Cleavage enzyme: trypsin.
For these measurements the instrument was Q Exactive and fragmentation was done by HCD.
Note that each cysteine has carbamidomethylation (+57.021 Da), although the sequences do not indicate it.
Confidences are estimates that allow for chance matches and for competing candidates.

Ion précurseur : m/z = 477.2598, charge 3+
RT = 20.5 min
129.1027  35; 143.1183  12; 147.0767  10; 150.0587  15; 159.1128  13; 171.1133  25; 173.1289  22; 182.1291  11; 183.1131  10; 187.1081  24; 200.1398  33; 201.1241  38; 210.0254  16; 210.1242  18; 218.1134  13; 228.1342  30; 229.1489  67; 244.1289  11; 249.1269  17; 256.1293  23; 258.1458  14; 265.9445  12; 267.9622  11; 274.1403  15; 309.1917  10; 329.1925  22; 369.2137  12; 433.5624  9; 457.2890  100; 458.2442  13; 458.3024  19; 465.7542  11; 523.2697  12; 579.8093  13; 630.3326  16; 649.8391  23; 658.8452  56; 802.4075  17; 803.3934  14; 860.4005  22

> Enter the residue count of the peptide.
The peptide has 13 residues.

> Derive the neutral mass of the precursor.
1428.758 Da, from (m/z − 1.00728) × 3.

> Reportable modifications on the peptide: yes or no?
None.

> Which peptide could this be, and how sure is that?
IGTLDKTEDPGRK [99%]

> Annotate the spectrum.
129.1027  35 [y1-H2O]; 143.1183  12 [a2]; 147.0767  10 [unassigned]; 150.0587  15 [unassigned]; 159.1128  13 [unassigned]; 171.1133  25 [b2]; 173.1289  22 [unassigned]; 182.1291  11 [unassigned]; 183.1131  10 [unassigned]; 187.1081  24 [unassigned]; 200.1398  33 [unassigned]; 201.1241  38 [unassigned]; 210.0254  16 [unassigned]; 210.1242  18 [unassigned]; 218.1134  13 [unassigned]; 228.1342  30 [unassigned]; 229.1489  67 [y4++]; 244.1289  11 [DK internal]; 249.1269  17 [unassigned]; 256.1293  23 [unassigned]; 258.1458  14 [unassigned]; 265.9445  12 [unassigned]; 267.9622  11 [unassigned]; 274.1403  15 [unassigned]; 309.1917  10 [unassigned]; 329.1925  22 [unassigned]; 369.2137  12 [unassigned]; 433.5624  9 [unassigned]; 457.2890  100 [y4]; 458.2442  13 [unassigned]; 458.3024  19 [unassigned]; 465.7542  11 [y8++]; 523.2697  12 [y9++]; 579.8093  13 [y10++]; 630.3326  16 [y11++]; 649.8391  23 [y12-H2O++]; 658.8452  56 [y12++]; 802.4075  17 [y7]; 803.3934  14 [unassigned]; 860.4005  22 [unassigned]

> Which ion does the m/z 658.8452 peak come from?
The m/z 658.8452 peak is y12++, meaning the last 12 residues (GTLDKTEDPGRK), charge 2+.

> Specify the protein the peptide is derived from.
LNS2/PITP domain-containing protein (AXG93_4139s1030, A0A176VPL7), residues 376 to 388; it is shared, with other genes numbering 1.

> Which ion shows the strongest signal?
m/z 457.2890 is assigned as y4, that is, the last 4 residues (PGRK), charge 1+.